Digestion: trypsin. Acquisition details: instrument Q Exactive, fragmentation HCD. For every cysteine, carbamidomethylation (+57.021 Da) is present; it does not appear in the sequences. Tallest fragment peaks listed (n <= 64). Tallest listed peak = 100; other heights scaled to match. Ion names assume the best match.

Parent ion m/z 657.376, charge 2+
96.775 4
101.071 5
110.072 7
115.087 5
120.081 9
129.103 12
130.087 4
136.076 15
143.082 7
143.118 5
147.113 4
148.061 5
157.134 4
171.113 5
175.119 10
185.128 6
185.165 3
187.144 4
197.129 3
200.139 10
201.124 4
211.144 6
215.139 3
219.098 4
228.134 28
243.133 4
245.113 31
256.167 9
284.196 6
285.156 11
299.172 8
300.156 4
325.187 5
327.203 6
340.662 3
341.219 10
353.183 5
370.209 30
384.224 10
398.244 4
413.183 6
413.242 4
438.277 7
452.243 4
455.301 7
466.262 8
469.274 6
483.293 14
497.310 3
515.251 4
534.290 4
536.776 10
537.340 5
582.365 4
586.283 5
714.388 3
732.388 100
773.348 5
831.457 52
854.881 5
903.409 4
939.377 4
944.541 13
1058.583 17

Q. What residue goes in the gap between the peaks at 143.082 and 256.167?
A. Difference 113.085, in line with leucine or isoleucine (L/I) (residue mass 113.084).

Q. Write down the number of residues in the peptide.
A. The peptide has 14 residues.

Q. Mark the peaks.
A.
147.113,y1 +K
534.290,y6
732.388,y8 +PT
831.457,y9 +V
944.541,y10 +I
1058.583,y11 +N
143.082,b2 +AA
256.167,b3 +I
370.209,b4 +N
483.293,b5 +I
582.365,b6 +V
129.103,y1-H2O
130.087,y1-NH3
200.139,y2-H2O
201.124,y2-NH3
353.183,b4-NH3
466.262,b5-NH3
115.087,a2
455.301,a5
157.134,internal-AI-CO
185.128,internal-AI
197.129,internal-VP
228.134,internal-IN
299.172,internal-AIN
327.203,internal-NIV
341.219,internal-INI

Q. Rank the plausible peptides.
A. AAINIVPTSTGAAK (confident)

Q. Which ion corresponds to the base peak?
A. The m/z 732.388 peak is y8, meaning the last 8 residues (PTSTGAAK), charge 1+.

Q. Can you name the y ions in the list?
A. y1, y6, y8, y9, y10 and y11.

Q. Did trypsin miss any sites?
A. It has none.

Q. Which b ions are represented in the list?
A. b2, b3, b4, b5 and b6.